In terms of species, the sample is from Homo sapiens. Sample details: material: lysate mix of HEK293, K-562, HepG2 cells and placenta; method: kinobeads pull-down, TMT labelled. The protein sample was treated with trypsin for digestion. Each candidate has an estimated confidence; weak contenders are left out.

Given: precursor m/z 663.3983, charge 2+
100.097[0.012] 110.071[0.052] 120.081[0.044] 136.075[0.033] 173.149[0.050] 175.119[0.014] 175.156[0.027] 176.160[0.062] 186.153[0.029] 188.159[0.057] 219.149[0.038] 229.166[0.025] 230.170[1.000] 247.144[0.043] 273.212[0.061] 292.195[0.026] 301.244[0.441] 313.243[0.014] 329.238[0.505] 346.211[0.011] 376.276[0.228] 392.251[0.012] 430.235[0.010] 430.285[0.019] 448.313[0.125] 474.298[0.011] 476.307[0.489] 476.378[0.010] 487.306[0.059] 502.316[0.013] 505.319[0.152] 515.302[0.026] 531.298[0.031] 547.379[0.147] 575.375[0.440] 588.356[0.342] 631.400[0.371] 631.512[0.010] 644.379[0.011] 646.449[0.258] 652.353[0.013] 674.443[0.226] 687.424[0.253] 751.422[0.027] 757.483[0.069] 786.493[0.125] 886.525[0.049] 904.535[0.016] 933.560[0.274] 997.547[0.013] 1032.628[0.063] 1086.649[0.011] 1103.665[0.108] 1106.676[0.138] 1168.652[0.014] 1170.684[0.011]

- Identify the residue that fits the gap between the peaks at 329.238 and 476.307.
  Peak-to-peak difference 147.069; matches phenylalanine (F), residue mass 147.068.

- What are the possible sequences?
  [+229.1629]-VFVVM[+15.9949]EK[+229.1629] [secure]

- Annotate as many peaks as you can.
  [(230.170, "intact tag"), (329.238, "b1+"), (476.307, "b2+"), (301.244, "a1+"), (575.375, "b3+"), (631.400, "prec-CH4SO++"), (588.356, "y3-CH4SO+"), (933.560, "y6-CH4SO+"), (646.449, "a4+"), (687.424, "y4-CH4SO+"), (376.276, "y1+"), (674.443, "b4+"), (505.319, "y2+"), (547.379, "a3+"), (448.313, "a2+"), (786.493, "y5-CH4SO+"), (757.483, "b5-CH4SO+"), (487.306, "y2-H2O+"), (886.525, "b6-CH4SO+"), (120.081, "immonium F"), (247.144, "int FV"), (219.149, "int FV-CO"), (751.422, "y4+"), (652.353, "y3+"), (346.211, "int FVV")]

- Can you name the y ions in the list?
  y1, y2, y3 and y4.